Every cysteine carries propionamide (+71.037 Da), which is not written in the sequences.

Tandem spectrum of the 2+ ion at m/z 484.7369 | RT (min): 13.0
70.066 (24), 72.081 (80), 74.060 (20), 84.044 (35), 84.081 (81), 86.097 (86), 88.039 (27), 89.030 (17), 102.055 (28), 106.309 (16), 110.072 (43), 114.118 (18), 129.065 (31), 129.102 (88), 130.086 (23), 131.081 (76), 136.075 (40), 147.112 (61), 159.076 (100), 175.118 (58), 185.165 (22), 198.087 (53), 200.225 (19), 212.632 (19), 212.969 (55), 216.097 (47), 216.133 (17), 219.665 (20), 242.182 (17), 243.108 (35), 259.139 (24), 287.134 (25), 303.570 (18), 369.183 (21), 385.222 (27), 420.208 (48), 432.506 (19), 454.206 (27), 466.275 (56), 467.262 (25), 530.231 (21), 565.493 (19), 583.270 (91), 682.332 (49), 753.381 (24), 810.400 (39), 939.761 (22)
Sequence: ASGAVYSGEK
Confidence: 0.99
Mods: none; Formula: C41H65N11O16; Mass error: -1.9 ppm; Share of listed intensity explained: 58%; Bonds covered: 6 of 9; Source protein: sphinganine-1-phosphate aldolase (SGPL1, A0A3Q1LM94); Measured neutral mass: 967.459 Da
Marked peaks: 72.081 = Imm-V, 84.044 = Imm-E-H2O, 84.081 = Imm-K-NH3, 102.055 = Imm-E, 129.065 = GA internal, 129.102 = y1-H2O, 130.086 = y1-NH3, 131.081 = a2, 136.075 = Imm-Y, 147.112 = y1, 159.076 = b2, 198.087 = b3-H2O, 216.097 = b3, 259.139 = a4, 287.134 = b4, 420.208 = y4, 583.270 = y5, 682.332 = y6, 753.381 = y7, 810.400 = y8

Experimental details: Derived from Bos taurus. Experimental condition: strain: German Holstein; material: kidney cortex and medulla; medium: total mixed ration, 15% crude protein. Protease used: trypsin. The data come from Q Exactive HF.